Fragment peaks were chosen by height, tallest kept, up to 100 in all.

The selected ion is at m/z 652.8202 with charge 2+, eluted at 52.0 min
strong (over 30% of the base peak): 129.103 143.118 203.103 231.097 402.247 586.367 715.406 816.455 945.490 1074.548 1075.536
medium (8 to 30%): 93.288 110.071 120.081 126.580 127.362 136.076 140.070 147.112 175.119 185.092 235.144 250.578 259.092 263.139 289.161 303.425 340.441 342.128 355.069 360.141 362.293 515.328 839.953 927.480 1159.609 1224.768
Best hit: TEEETEAIINR [near certain, 99%]
PTMs: none
Formula: C53H89N15O23
Cleavages seen: 9 of 10
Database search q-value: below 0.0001
Species: Bacillus atrophaeus
Measured neutral mass: 1303.626 Da
Residues whose order the peaks leave open: T1-E2
Labelled peaks:
175.119 → y1
289.161 → y2
402.247 → y3
515.328 → y4
586.367 → y5
715.406 → y6
816.455 → y7
945.490 → y8
1074.548 → y9
231.097 → b2
360.141 → b3
927.480 → y8-H2O
342.128 → b3-H2O
203.103 → a2
259.092 → EE internal

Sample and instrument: Sampled organism(s): Bacillus atrophaeus ATCC 9372. Spore proteins briefly migrated on SDS-PAGE, excised as a single band, trypsin digested, and analysed by LC-MS/MS on a Q Exactive HF. Sample conditions: strain: ATCC 9372; material: spores; extract: SDS-PAGE single band, trypsin digest. For digestion, trypsin was used. Acquisition instrument: Q Exactive HF.